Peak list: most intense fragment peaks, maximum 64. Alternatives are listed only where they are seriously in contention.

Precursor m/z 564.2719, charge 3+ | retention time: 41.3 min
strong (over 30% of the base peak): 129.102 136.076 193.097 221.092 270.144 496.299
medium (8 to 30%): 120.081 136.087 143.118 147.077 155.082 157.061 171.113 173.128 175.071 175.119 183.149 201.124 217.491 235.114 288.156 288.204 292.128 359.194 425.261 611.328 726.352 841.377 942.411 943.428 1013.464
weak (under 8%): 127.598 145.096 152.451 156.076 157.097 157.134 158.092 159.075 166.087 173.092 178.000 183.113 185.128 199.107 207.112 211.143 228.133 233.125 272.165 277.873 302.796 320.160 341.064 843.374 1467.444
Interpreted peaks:
- 175.12: y1
- 288.20: y2
- 425.26: y3
- 496.30: y4
- 611.33: y5
- 726.35: y6
- 841.38: y7
- 1013.46: y9
- 175.07: b2
- 288.16: b3
- 359.19: b4
- 158.09: y1-NH3
- 157.06: b2-H2O
- 270.14: b3-H2O
- 147.08: a2
- 129.10: internal VG-CO
- 143.12: internal AV-CO
- 145.10: internal AT-CO
- 155.08: internal AT-H2O
- 157.10: internal VG
- 157.13: internal LA-CO
- 171.11: internal AV
- 173.09: internal AT
- 173.13: internal SL-CO
- 183.11: internal SL-H2O
- 185.13: internal LA
- 193.10: internal GY-CO
- 201.12: internal SL
- 221.09: internal GY
- 228.13: internal AVG
- 292.13: internal GYA
- 320.16: internal VGY
- 136.08: imm. Y
Top hit: SSLAVGYATDDDAHIR (0.99)
Mods: none; Calculated monoisotopic mass: 1689.7958 Da; Precursor error: -1.2 ppm; Intensity explained: 76%; Bond coverage: 11 of 15; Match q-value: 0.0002; Observed mass: 1689.794 Da; Stretches of unproven order: V5-Y7, A8-T9

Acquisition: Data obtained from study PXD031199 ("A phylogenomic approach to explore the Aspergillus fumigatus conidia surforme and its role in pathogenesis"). Protein digestion was performed with trypsin. Mass spectrometer: Q Exactive HF.